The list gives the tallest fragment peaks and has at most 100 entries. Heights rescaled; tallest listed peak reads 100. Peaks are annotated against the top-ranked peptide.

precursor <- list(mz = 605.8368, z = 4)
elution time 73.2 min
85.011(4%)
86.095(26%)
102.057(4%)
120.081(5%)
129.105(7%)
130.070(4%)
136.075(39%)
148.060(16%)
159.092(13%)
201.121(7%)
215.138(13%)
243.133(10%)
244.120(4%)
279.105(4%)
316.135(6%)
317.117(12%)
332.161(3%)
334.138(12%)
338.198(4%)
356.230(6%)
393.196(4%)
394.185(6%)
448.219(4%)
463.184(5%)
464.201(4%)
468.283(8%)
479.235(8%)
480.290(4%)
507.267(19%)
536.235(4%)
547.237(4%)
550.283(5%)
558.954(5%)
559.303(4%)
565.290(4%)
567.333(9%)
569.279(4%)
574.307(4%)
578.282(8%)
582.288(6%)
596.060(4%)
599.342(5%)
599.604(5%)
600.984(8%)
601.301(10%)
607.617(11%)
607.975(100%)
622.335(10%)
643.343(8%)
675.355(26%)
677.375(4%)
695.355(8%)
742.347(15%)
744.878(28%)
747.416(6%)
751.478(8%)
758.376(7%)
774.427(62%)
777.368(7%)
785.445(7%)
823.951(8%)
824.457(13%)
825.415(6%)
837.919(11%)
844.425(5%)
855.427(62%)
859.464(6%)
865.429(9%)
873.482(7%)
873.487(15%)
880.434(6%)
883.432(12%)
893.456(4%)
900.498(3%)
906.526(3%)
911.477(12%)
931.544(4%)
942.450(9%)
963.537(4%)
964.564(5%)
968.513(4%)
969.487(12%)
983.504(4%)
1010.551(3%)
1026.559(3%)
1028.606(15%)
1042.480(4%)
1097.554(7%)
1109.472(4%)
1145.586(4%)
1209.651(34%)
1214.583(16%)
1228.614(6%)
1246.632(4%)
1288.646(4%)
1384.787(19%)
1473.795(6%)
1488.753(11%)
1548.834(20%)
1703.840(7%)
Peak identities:
86.10 → immonium L/I
136.08 → immonium Y
201.12 → y2-NH3
394.19 → b4
507.27 → b5
675.36 → b7
774.43 → b8
823.95 → y16++
824.46 → y16++ isotope
873.49 → b9
880.43 → b18-NH3++
900.50 → y18-NH3++
931.54 → y9
1028.61 → y10
1246.63 → b13-H2O
1384.79 → y14
Peptide call: HAANIPAVVYGGNKPAESVTILAK
ID confidence: 90%
Competing matches: n/a
Mods: none | Elemental formula: C109H178N30O32 | Precursor error: -1.8 ppm | Cleavages seen: 8 of 23 | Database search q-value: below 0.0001 | Source protein: Large ribosomal subunit protein bL25 (rplY, A0AAE2U4I8) | Residues: 24-47 | Order taken from the database: H1-N4, P6-A7, G11-K14, A16-K24

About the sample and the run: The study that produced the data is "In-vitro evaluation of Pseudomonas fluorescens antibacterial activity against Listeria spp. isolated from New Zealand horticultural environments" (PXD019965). The analysed material came from Pseudomonas fluorescens. Pseudomonas fluorescens isolates from an apple packhouse that inhibit Listeria on solid media were profiled by whole-cell lysate proteomics to compare secretion system proteins, especially the type VI secretion system, among strains. Four strains were analysed. The protease used was trypsin. Mass spectrometer: TripleTOF 6600.